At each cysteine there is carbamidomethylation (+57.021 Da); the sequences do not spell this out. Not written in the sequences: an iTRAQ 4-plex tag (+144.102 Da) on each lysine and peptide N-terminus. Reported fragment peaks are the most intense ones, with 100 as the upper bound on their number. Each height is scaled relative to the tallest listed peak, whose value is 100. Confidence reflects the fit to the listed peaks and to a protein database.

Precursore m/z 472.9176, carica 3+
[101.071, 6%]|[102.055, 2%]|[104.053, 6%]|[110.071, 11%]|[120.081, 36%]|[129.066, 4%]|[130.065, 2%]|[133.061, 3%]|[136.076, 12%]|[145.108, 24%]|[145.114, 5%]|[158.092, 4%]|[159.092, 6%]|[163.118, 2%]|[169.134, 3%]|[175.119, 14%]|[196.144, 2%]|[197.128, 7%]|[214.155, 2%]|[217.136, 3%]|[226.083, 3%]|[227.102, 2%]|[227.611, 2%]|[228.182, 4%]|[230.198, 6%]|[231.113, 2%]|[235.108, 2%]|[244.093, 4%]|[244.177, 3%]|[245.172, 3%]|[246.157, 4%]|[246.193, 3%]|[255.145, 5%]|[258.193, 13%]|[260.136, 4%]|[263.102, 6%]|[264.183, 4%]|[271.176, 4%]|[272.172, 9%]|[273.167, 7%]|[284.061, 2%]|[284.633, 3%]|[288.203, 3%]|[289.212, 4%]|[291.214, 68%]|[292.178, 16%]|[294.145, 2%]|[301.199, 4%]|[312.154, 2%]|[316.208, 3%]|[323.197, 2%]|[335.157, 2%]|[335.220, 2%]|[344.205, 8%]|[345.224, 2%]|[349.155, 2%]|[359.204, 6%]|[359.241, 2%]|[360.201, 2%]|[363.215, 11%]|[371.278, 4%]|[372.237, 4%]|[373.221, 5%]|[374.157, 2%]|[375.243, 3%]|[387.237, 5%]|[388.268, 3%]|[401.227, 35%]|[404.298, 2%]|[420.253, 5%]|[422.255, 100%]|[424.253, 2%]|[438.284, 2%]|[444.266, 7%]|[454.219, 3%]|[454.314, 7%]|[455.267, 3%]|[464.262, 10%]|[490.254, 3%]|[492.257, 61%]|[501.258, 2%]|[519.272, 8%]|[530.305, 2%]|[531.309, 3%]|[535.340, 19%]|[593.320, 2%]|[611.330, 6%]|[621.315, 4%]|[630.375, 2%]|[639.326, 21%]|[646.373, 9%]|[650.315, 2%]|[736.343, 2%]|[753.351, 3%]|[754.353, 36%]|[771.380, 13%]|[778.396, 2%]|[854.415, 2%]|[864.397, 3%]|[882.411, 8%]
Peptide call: FAEFDQIMK
Est. probability: 99%
Lower-ranked matches: none close
Mods: only the fixed ones; Theoretical neutral mass: 1415.7363 Da; Mass error: -3.7 ppm; Protein match: Unconventional myosin-VI (Myo6, Q64331); Order taken from the database: none
Assigned peaks: y_1+ at 291.214, y_2+ at 422.255, y_3+ at 535.340, b_1+ at 292.178, b_2+ at 363.215, b_3+ at 492.257, b_4+ at 639.326, b_5+ at 754.353, b_6+ at 882.411, y_4-NH3+ at 646.373, b_4-H2O+ at 621.315, b_5-H2O+ at 736.343, b_6-H2O+ at 864.397, a_1+ at 264.183, a_2+ at 335.220, a_3+ at 464.262, a_4+ at 611.330, a_6+ at 854.415, internal FD-CO at 235.108, internal DQ at 244.093, internal FD at 263.102, imm(Q) at 101.071, imm(E) at 102.055, imm(M) at 104.053, imm(F) at 120.081, intact tag at 145.108

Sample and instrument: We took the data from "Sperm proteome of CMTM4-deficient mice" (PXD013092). Derived from Mus musculus. The sample: material: sperm; itraq mix: Cmtm4 knockout and wild type. Digestion was done with trypsin. Analysis was carried out on Q Exactive.